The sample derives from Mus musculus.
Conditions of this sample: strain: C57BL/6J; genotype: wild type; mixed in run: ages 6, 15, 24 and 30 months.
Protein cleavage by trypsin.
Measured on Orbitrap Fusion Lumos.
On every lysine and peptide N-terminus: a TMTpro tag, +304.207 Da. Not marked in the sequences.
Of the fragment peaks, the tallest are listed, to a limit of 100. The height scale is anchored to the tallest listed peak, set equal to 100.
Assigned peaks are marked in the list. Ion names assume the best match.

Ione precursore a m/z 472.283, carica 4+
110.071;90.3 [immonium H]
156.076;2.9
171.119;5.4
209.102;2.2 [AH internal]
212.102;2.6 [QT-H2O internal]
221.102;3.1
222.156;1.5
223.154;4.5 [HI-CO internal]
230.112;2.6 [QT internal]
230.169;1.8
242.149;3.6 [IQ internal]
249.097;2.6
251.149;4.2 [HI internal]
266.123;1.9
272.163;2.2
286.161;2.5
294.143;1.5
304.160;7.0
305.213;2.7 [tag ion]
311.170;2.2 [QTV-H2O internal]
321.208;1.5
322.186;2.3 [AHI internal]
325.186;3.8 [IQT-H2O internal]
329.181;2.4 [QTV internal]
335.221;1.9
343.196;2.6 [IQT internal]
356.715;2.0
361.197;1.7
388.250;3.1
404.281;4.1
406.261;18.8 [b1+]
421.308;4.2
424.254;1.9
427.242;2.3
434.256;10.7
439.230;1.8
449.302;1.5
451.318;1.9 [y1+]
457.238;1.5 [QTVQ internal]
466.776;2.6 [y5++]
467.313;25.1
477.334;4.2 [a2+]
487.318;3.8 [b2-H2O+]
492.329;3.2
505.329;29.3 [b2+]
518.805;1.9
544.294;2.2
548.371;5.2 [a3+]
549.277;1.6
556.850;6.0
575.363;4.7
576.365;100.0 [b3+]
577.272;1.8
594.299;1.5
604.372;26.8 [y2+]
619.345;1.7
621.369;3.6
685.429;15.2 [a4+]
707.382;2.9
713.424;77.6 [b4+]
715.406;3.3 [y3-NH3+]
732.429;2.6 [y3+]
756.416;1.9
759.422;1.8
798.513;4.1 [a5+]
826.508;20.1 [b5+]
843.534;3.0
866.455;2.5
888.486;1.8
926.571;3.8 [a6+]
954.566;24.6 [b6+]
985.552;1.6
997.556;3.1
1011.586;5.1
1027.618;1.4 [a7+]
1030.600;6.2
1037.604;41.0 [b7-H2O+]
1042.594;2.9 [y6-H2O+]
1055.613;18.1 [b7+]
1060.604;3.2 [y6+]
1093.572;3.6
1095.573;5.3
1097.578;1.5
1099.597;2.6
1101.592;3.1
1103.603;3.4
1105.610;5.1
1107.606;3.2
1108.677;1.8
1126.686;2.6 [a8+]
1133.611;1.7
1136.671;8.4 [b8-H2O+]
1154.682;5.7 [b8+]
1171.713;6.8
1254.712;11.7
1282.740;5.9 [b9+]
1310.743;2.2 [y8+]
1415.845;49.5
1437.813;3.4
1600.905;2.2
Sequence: TVAHIQTVQH(+15.99)K 90%
Modified residues: oxidation on H10
Theoretical neutral mass: 1885.1031 Da
Intensity explained: 69%
Bonds covered: 10 of 10
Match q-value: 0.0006
Species: Mus musculus
Measured neutral mass: 1885.103 Da
Residues whose order the peaks leave open: none